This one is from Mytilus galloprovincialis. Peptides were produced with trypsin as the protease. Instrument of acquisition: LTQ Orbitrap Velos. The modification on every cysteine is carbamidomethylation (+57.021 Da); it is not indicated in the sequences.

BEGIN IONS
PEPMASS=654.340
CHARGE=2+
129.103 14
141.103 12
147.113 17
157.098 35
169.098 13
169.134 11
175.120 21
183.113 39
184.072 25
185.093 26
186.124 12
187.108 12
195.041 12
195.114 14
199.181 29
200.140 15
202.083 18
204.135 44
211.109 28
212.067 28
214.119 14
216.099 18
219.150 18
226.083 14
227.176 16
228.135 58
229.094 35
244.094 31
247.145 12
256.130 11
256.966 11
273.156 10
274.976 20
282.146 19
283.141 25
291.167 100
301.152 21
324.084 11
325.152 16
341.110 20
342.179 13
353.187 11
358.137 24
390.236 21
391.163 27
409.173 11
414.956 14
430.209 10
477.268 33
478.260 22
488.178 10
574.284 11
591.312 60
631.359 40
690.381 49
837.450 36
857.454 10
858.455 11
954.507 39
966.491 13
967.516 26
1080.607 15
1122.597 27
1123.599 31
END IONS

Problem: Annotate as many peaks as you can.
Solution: 129.103 [y1-H2O] | 147.113 [y1] | 186.124 [y2-H2O] | 187.108 [y2-NH3] | 200.140 [a2] | 204.135 [y2] | 211.109 [b2-NH3] | 228.135 [b2] | 273.156 [y3-H2O] | 283.141 [int VNS-H2O] | 291.167 [y3] | 301.152 [int VNS] | 325.152 [b3-NH3] | 342.179 [b3] | 358.137 [int NNE] | 390.236 [y4] | 391.163 [int NEF] | 477.268 [y5] | 574.284 [y6-NH3] | 591.312 [y6] | 690.381 [y7] | 837.450 [y8] | 966.491 [y9]

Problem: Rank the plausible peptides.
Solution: INNEFVNSVSGK
Confidence: 99%

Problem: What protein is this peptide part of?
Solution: aldehyde dehydrogenase (NAD(+)) (MGAL_10B092380A, A0A8B6DRQ8), residues 20 to 31.

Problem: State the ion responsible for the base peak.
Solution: Ion: y3. m/z: 291.167. Corresponds to the last 3 residues (SGK), charge 1+.

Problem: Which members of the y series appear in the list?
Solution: y1, y2, y3, y4, y5, y6, y7, y8 and y9.